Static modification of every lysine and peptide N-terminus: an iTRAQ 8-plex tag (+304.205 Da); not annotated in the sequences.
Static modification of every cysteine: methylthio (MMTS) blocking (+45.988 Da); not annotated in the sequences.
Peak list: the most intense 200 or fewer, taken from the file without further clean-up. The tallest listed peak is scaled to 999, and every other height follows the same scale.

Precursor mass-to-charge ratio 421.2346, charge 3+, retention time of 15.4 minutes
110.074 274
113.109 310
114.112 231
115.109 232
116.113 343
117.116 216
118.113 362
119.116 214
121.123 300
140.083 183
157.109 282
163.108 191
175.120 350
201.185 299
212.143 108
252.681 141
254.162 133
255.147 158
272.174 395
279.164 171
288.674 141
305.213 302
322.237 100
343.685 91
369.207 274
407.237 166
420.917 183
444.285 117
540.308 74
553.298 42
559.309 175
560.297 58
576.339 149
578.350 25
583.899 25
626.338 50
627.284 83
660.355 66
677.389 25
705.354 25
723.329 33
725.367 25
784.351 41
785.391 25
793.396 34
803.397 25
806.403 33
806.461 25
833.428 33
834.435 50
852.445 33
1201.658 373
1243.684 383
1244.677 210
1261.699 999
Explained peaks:
y1	175.120
y2	272.174
y4++	279.164
y5++	343.685
b2	576.339
b2++	288.674
b4	834.435
y1-H2O	157.109
y2-H2O	254.162
y2-NH3	255.147
a3	677.389
precursor	1261.699
tag ion	305.213
tag reporter	113.109
tag reporter	114.112
tag reporter	115.109
tag reporter	116.113
tag reporter	117.116
tag reporter	118.113
tag reporter	119.116
Possible sequences:
1. RDEERPR	98%
Modifications: only the fixed ones | Chemical formula: C44[13C]7H88N19[15N]O17 | Theoretical neutral mass: 1260.6842 Da | Protein: Eukaryotic translation initiation factor 3 subunit A (EIF3A, Q14152) | Neutral mass: 1260.682 Da | Order taken from the database: R1-D2

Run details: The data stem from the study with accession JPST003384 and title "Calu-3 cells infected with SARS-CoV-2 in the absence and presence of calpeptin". This one is from Homo sapiens. Sample conditions: strain: Calu-3; material: cells. Proteins were proteolysed with trypsin. Instrument = TripleTOF 5600.